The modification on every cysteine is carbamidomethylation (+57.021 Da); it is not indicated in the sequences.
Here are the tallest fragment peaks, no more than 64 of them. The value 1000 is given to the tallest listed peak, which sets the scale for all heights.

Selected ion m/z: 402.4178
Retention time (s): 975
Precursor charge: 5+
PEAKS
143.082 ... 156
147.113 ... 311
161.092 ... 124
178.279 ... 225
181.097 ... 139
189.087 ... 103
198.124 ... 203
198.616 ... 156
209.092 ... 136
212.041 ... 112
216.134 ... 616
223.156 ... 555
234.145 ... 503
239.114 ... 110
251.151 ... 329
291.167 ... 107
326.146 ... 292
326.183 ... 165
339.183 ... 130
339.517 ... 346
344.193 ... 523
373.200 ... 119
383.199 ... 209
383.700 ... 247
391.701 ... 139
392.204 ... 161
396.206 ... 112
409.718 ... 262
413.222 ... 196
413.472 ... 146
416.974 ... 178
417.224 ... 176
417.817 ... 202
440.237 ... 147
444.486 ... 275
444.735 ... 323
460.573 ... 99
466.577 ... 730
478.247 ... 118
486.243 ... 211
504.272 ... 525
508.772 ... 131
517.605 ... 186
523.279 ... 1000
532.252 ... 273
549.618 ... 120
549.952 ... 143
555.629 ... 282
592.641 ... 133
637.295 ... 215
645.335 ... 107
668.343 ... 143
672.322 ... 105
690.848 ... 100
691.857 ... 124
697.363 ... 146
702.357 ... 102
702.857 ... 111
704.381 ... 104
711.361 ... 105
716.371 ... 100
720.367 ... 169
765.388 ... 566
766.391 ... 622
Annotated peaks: y14 3+ = 523.279 | y12 3+ = 466.577 | b2 = 216.134 | y13 3+ = 504.272 | b3 = 344.193 | y2 = 234.145 | y1 = 147.113 | y15 3+ = 555.629 | y7 2+ = 409.718 | b2-H2O = 198.124 | b3-H2O = 326.183 | y8 2+ = 478.247 | y3 = 291.167 | y6 = 704.381 | y12-NH3 2+ = 690.848
Suggested sequence: SKQPGLARSQHNRWAGSK
How sure: 99%
Modified residues: none | Monoisotopic mass: 2007.0511 Da | Intensity explained: 37% | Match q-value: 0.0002 | Protein match: Breast cancer type 1 susceptibility protein (BRCA1, P38398) | Protein positions: 308-325 | Protein's organism: Homo sapiens

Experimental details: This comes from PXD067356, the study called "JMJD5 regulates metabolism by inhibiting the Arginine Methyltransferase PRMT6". The study's record names Homo sapiens and Mus musculus. Sample conditions: genotype: JMJD5 catalytically dead mutant. Cleaved with trypsin. Instrument = Orbitrap Fusion Lumos; fragmentation = HCD.